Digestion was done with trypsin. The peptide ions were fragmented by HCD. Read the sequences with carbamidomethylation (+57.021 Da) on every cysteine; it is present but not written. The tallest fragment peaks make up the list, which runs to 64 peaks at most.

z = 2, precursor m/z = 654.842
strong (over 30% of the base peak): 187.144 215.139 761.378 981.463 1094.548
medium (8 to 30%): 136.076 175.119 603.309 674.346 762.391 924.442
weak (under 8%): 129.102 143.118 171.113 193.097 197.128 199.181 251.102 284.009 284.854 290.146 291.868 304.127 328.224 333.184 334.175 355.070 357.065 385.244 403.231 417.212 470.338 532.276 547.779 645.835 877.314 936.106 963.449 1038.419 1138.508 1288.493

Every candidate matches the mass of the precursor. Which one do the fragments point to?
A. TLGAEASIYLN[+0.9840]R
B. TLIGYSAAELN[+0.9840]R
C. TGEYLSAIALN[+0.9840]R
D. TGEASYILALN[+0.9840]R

The answer is B, TLIGYSAAELN[+0.9840]R.

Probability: 99%
Marked peaks: 175.119 is y1, 290.146 is y2, 403.231 is y3, 532.276 is y4, 603.309 is y5, 674.346 is y6, 761.378 is y7, 924.442 is y8, 981.463 is y9, 1094.548 is y10, 547.779 is y10++, 215.139 is b2, 328.224 is b3, 385.244 is b4, 963.449 is y9-H2O, 197.128 is b2-H2O, 187.144 is a2, 645.835 is p-H2O++, 143.118 is internal IG-CO, 171.113 is internal IG, 251.102 is internal YS, 334.175 is internal IGY, 136.076 is imm Y